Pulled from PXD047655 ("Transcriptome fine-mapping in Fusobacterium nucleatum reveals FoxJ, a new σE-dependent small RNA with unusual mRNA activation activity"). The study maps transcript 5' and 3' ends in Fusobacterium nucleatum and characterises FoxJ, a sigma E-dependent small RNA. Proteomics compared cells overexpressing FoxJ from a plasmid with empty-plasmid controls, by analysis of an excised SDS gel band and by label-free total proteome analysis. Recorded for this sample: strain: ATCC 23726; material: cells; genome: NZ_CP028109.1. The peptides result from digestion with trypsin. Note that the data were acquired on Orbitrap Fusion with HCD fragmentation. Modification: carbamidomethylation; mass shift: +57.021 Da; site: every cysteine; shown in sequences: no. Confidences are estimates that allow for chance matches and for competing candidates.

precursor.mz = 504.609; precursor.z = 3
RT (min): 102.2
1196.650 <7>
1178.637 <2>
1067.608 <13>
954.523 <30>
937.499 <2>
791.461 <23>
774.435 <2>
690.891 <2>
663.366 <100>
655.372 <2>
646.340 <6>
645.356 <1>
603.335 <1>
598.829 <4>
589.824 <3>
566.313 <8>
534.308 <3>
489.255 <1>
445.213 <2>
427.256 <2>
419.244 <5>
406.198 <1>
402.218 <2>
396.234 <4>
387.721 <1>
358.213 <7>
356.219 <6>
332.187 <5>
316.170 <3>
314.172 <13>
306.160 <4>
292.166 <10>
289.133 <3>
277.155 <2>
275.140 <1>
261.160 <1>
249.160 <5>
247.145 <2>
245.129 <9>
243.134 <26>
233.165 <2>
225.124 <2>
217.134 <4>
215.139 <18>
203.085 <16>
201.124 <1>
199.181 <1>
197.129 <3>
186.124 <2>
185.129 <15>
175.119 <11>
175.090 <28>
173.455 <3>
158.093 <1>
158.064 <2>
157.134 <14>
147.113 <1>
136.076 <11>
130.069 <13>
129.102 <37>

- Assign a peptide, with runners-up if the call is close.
  MALELYKPFIMR
Reliability: firm

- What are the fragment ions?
  175.119 y1 +R, 306.160 y2 +M, 419.244 y3 +I, 566.313 y4 +F, 663.366 y5 +P, 332.187 y5²⁺, 791.461 y6 +K, 396.234 y6²⁺, 954.523 y7 +Y, 1067.608 y8 +L, 534.308 y8²⁺, 1196.650 y9 +E, 598.829 y9²⁺, 655.372 y10²⁺ +L, 690.891 y11²⁺ +A, 203.085 b2 +MA, 316.170 b3 +L, 445.213 b4 +E, 158.093 y1-NH3, 289.133 y2-NH3, 402.218 y3-NH3, 646.340 y5-NH3, 774.435 y6-NH3, 387.721 y6-NH3²⁺, 937.499 y7-NH3, 1178.637 y9-H2O, 589.824 y9-H2O²⁺, 175.090 a2, 157.134 internal-AL-CO, 185.129 internal-AL, 215.139 internal-LE-CO, 217.134 internal-PF-CO, 225.124 internal-LE-H2O, 233.165 internal-FI-CO, 243.134 internal-LE, 245.129 internal-PF, 249.160 internal-LY-CO, 261.160 internal-FI, 277.155 internal-LY, 292.166 internal-YK, 314.172 internal-ALE, 356.219 internal-LEL, 358.213 internal-PFI, 406.198 internal-ELY, 427.256 internal-ALEL, 489.255 internal-PFIM, 136.076 imm Y